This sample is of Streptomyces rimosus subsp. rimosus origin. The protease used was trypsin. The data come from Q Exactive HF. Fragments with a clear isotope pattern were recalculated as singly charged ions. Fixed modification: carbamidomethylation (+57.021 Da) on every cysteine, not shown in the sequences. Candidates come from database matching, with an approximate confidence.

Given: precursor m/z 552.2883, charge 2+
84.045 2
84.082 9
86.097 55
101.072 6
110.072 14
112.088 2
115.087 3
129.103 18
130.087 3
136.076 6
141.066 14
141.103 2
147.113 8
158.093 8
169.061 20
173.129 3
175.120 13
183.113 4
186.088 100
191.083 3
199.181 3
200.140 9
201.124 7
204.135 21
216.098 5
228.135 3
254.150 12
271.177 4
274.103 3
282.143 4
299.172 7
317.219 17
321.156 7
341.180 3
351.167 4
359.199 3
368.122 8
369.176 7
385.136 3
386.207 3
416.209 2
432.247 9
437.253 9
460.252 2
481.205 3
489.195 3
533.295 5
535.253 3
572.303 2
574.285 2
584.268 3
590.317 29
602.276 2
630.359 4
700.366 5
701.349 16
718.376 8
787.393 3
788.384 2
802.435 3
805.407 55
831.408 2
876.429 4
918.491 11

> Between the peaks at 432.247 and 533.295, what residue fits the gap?
Subtraction gives 101.048, which matches the residue mass of threonine (T) (101.048).

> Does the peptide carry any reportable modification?
No modification to report.

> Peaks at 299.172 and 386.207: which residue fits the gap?
The two peaks differ by 87.035; this matches serine (S), residue mass 87.032.

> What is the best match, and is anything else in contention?
#1 ANISQGTDLGK	secure, 99%

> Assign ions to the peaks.
147.113 (y(1)), 204.135 (y(2)), 317.219 (y(3)), 432.247 (y(4)), 533.295 (y(5)), 590.317 (y(6)), 718.376 (y(7)), 805.407 (y(8)), 918.491 (y(9)), 186.088 (b(2)), 299.172 (b(3)), 386.207 (b(4)), 129.103 (y(1)-H2O), 130.087 (y(1)-NH3), 572.303 (y(6)-H2O), 700.366 (y(7)-H2O), 701.349 (y(7)-NH3), 787.393 (y(8)-H2O), 788.384 (y(8)-NH3), 169.061 (b(2)-NH3), 282.143 (b(3)-NH3), 369.176 (b(4)-NH3), 158.093 (a(2)), 271.177 (a(3)), 173.129 (internal IS-CO), 183.113 (internal IS-H2O), 200.140 (internal NI-CO), 201.124 (internal IS), 216.098 (internal SQ), 228.135 (internal NI), 274.103 (internal GTD), 84.045 (imm(Q-NH3)), 84.082 (imm(K-NH3)), 86.097 (imm(L/I)), 101.072 (imm(Q))

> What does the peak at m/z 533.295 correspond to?
At m/z 533.295 the ion is y(5), which denotes the last 5 residues (TDLGK), charge 1+.

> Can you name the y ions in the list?
y1, y2, y3, y4, y5, y6, y7, y8 and y9.